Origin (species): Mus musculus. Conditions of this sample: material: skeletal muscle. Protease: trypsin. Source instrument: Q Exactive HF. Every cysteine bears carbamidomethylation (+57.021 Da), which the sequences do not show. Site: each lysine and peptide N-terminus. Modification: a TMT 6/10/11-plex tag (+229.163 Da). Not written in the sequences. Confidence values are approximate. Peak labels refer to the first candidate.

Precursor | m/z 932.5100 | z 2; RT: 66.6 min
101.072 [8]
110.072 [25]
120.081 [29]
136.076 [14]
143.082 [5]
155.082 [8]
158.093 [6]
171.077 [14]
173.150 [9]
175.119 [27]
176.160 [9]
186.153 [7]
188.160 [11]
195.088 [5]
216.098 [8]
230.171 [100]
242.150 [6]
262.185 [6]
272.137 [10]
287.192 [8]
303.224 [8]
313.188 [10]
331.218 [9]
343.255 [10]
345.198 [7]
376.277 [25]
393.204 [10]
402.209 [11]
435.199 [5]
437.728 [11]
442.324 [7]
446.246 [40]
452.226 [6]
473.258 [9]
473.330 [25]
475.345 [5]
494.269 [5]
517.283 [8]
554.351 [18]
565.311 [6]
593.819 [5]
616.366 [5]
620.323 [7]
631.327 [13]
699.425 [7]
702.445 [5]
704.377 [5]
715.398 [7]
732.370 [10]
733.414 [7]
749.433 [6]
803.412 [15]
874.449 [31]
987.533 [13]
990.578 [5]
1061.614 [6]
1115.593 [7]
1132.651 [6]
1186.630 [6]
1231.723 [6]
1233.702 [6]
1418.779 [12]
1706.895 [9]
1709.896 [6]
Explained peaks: 101.07 [immonium Q]; 136.08 [immonium Y]; 158.09 [y1-NH3]; 175.12 [y1]; 230.17 [whole tag]; 272.14 [y2-NH3]; 303.22 [a1]; 313.19 [int ALQ]; 331.22 [b1]; 435.20 [y3-NH3]; 446.25 [b2]; 452.23 [y3]; 517.28 [b3]; 565.31 [y4]; 631.33 [b4]; 704.38 [a5]; 732.37 [b5]; 749.43 [y6]; 803.41 [b6]; 874.45 [b7]; 987.53 [b8]; 990.58 [y8]; 1061.61 [y9]; 1115.59 [b9]; 1132.65 [y10]; 1186.63 [b10]; 1233.70 [y11]; 1418.78 [y13]
Sequences that fit:
1. TDANTAALQAILYNR - 99%
Theoretical neutral mass: 1863.0053 Da | Error: +0.1 ppm | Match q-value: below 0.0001 | Residues the ladder does not order: Y13-N14